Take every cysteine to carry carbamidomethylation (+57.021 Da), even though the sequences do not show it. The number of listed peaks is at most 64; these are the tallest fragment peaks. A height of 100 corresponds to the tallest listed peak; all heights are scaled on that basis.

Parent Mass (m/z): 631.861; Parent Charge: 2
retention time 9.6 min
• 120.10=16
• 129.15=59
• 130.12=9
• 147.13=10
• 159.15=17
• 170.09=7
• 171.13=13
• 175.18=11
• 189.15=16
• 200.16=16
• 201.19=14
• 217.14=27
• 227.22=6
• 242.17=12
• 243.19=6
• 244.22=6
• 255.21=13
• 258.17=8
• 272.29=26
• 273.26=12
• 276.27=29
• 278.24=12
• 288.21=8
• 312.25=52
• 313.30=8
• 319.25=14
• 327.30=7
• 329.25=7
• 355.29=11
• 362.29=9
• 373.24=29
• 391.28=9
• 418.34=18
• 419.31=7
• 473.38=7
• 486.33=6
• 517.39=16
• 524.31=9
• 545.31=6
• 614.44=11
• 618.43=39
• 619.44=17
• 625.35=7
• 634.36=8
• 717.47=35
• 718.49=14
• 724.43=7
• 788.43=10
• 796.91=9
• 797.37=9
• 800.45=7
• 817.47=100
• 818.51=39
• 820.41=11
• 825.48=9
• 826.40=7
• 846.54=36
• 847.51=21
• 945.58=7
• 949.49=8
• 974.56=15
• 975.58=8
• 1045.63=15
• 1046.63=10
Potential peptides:
1) VAFKPASSISQK, very high
PTMs: none
Calculated monoisotopic mass: 1261.7030 Da
Intensity explained: 31%
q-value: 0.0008
Protein match: Chorismate synthase (aroC, A9A230)
Location: 300-311
Neutral mass: 1261.707 Da
Fragment annotation:
120.10,imm F
129.15,y1-18
147.13,y1
171.13,b2
258.17,y2-17
362.29,y3
418.34,a4
473.38,y9(2+)
545.31,y5-17
614.44,b6
788.43,b8
800.45,y8-17
817.47,y8
818.51,y8 13C
945.58,y9

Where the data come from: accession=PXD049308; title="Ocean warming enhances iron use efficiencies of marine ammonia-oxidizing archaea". The analysed material came from Nitrosopumilus maritimus SCM1. Mid-exponential cells; proteins extracted by modified bead-beating method, trypsin digested; LC-MS/MS on Dionex nanoLC coupled to Thermo Orbitrap Fusion. Sample details: strain: SCM1; material: whole cells; medium: trace metal clean medium with 1 mM ammonia. Enzymatic digestion was performed using trypsin. Recorded on Orbitrap Fusion. Fragments were measured at unit resolution, so match them within 0.5 m/z.